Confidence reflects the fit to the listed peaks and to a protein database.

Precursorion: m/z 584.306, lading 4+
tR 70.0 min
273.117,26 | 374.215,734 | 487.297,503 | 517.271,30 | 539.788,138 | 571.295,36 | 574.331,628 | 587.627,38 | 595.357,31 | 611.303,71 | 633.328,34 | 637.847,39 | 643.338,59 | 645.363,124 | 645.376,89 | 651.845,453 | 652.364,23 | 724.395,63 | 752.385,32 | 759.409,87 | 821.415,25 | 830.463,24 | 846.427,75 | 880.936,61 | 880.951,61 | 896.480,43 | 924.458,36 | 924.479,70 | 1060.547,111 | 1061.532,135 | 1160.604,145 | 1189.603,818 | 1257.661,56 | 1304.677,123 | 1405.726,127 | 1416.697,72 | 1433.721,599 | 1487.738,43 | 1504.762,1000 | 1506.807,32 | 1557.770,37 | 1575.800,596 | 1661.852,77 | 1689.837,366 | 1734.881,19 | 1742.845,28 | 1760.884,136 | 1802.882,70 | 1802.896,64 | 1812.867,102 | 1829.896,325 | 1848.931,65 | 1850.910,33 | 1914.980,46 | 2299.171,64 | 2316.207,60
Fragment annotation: {"y4+": 374.215, "y5+": 487.297, "y6+": 574.331, "y7+": 645.363, "y8+": 759.409, "y9+": 830.463, "b5+": 595.357, "b6+": 724.395, "b8+": 924.479, "b9+": 1061.532, "b10+": 1189.603, "b11++": 651.845, "b12+": 1433.721, "b13+": 1504.762, "b14+": 1575.800, "b15+": 1689.837, "b16+": 1760.884, "b16++": 880.936, "b16+++": 587.627, "b17++": 924.458, "b11-NH3++": 643.338, "b12-NH3+": 1416.697, "b13-NH3+": 1487.738, "b14-H2O+": 1557.770, "b16-H2O+": 1742.845, "b17-H2O+": 1829.896, "a8+": 896.480, "a12+": 1405.726, "a15+": 1661.852}
Match: RPDILEAEHQLMAANASIGAAR - 99%
Modified residues: none
Explained intensity: 81%
Backbone bonds with an ion: 13 of 21
Observed mass: 2333.195 Da
Residues whose order the peaks leave open: R1-L5, A7-E8, G19-R22

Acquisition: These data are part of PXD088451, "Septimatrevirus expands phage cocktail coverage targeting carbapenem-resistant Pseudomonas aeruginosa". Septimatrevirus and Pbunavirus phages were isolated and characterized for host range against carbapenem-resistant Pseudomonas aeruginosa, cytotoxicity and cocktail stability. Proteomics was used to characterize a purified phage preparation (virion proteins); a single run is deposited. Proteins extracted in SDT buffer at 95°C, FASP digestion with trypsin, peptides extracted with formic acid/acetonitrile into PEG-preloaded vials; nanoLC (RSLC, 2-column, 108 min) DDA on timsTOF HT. The enzyme used for digestion was trypsin. Which instrument? timsTOF HT.